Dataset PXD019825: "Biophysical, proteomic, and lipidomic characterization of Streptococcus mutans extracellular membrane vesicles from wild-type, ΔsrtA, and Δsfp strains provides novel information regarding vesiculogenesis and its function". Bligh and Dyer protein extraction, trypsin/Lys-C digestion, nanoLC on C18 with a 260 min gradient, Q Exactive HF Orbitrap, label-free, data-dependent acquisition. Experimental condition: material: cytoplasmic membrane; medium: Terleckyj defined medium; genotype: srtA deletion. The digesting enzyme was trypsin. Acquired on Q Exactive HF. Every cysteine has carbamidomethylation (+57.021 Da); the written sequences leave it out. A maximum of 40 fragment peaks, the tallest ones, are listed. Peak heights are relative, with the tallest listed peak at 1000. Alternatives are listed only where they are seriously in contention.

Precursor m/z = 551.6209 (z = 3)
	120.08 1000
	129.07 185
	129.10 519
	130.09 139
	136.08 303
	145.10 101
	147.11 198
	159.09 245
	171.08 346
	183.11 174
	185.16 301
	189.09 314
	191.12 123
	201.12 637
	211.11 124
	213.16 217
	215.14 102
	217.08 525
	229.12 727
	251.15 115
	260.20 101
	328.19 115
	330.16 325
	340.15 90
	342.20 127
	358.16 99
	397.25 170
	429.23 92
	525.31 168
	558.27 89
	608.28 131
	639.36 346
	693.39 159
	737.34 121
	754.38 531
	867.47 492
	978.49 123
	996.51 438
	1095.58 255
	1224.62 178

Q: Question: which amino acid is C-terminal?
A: K, lysine.

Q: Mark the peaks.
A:
m/z 129.07: internal-GA
m/z 129.10: y_1-H2O
m/z 130.09: y_1-NH3
m/z 147.11: y_1
m/z 185.16: internal-LV-CO
m/z 189.09: a_2
m/z 201.12: internal-DL-CO
m/z 213.16: internal-LV
m/z 217.08: b_2
m/z 229.12: internal-DL
m/z 251.15: internal-HL
m/z 260.20: y_2
m/z 328.19: internal-DLV
m/z 330.16: b_3
m/z 340.15: internal-EVE-H2O
m/z 342.20: internal-LVE
m/z 358.16: internal-EVE
m/z 397.25: y_3
m/z 429.23: b_4
m/z 525.31: y_5
m/z 558.27: b_5
m/z 639.36: y_6
m/z 754.38: y_7
m/z 867.47: y_8
m/z 978.49: y_9-H2O
m/z 996.51: y_9
m/z 1095.58: y_10
m/z 1224.62: y_11

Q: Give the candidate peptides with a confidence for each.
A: TDLVEVELDNGAHLK
Confidence: 0.99
Other candidates: nothing close

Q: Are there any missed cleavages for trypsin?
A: Count: 0.